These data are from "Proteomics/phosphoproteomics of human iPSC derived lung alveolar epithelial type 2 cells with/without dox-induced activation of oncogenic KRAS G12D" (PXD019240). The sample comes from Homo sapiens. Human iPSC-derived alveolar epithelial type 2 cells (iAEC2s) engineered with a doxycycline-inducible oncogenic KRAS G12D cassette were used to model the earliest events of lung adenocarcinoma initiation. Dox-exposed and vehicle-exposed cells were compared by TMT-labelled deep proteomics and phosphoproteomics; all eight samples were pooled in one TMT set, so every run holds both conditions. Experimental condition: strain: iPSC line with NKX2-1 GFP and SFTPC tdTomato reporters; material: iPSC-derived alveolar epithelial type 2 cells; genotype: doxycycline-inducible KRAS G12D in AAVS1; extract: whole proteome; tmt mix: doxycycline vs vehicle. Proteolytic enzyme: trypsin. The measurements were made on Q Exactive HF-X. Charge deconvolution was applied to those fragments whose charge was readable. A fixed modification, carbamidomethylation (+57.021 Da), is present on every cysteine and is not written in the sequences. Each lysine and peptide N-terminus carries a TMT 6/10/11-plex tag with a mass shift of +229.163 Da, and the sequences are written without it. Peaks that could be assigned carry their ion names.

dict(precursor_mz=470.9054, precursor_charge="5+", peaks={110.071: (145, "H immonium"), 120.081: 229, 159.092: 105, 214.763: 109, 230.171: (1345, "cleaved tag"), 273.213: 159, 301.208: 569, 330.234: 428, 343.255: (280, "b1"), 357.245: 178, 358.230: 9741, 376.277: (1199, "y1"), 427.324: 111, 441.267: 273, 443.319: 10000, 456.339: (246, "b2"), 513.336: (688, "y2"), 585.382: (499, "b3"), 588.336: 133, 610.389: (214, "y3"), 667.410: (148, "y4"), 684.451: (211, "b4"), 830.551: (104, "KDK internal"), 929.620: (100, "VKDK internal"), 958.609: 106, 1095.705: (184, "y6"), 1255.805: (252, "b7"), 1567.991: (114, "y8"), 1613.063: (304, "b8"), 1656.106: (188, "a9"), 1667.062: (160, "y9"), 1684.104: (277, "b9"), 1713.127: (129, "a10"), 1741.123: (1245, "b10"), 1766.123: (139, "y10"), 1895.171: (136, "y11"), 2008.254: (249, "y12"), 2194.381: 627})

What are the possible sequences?
ILEVVKDKAGPHK
Estimated confidence: secure, 99%
Close rivals: none in contention